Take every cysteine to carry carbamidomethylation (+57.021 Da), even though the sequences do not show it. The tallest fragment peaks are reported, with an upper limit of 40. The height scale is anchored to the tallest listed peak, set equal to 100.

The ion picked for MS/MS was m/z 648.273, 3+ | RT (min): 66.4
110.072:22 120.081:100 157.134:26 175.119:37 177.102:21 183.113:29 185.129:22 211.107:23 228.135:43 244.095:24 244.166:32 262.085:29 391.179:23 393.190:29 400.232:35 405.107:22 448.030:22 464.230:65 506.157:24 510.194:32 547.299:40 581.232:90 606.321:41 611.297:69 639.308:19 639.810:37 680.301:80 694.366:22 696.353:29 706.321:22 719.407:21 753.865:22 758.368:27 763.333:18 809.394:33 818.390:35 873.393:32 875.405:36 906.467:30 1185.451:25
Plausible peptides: {"HDEQAVTCEDFFAAM[Oxidation]R": 0.99}
PTMs: oxidation on M15; Chemical formula: C81H119N23O29S2; Share of listed intensity explained: 62%; Backbone bonds with an ion: 10 of 15; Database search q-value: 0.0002
Labelled peaks:
110.072 22 immonium H
120.081 100 immonium F
157.134 26 unassigned
175.119 37 y1
177.102 21 unassigned
183.113 29 unassigned
185.129 22 unassigned
211.107 23 unassigned
228.135 43 unassigned
244.095 24 unassigned
244.166 32 unassigned
262.085 29 int. TC
391.179 23 b7(2+)
393.190 29 y3
400.232 35 y4-CH4SO
405.107 22 int. CED
448.030 22 unassigned
464.230 65 y4
506.157 24 int. TCED
510.194 32 b4
547.299 40 y5-CH4SO
581.232 90 b5
606.321 41 unassigned
611.297 69 y5
639.308 19 unassigned
639.810 37 unassigned
680.301 80 b6
694.366 22 y6-CH4SO
696.353 29 unassigned
706.321 22 unassigned
719.407 21 unassigned
753.865 22 unassigned
758.368 27 y6
763.333 18 b7-H2O
809.394 33 y7-CH4SO
818.390 35 unassigned
873.393 32 y7
875.405 36 unassigned
906.467 30 unassigned
1185.451 25 b10

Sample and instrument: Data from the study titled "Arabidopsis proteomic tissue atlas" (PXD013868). Source species: Arabidopsis thaliana. Sample details: strain: Columbia-0; genotype: wild type. The digesting enzyme was trypsin. The measurements used Q Exactive HF as the mass spectrometer and HCD for fragmentation.